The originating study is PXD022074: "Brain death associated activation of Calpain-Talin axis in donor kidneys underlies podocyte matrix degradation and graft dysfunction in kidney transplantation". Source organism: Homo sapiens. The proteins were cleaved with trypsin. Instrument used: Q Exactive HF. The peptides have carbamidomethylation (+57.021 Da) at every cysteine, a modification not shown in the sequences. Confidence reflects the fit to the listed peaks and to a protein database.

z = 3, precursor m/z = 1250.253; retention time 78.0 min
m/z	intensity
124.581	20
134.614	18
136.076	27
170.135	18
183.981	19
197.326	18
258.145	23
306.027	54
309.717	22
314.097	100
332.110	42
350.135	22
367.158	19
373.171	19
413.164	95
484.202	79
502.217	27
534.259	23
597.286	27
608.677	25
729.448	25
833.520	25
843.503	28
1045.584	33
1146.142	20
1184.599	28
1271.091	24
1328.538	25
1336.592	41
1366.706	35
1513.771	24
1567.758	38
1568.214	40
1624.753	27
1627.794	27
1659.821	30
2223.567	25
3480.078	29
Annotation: b3-H2O 314.097; b4-H2O 413.164; b5-H2O 484.202; b3 332.110; y28^2+ 1567.758; y12 1366.706; y9 1045.584; y30^2+ 1659.821; y7 843.503; b6-H2O 597.286; y14 1627.794; Y immonium 136.076; b5 502.217; y6 729.448; y13 1513.771; y23^2+ 1271.091; y2-H2O 258.145; int YDA 350.135; int DSVA 373.171
Ranked matches:
* EDSVALYDAIMNAGQEEGIDNFGTYAMNALRLEK [high]
Mods: none
Formula: C161H250N42O57S2
Monoisotopic mass: 3747.7396 Da
Intensity explained: 59%
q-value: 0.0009
Protein match: Dimethylglycine dehydrogenase, mitochondrial (DMGDH, Q9UI17)
Protein positions: 689-722
Organism: Homo sapiens
Observed mass: 3747.737 Da
Order not fixed by the main ion series: E1-S3, Y7-M11, N12-D20, G23-Y25, A26-M27, A29-K34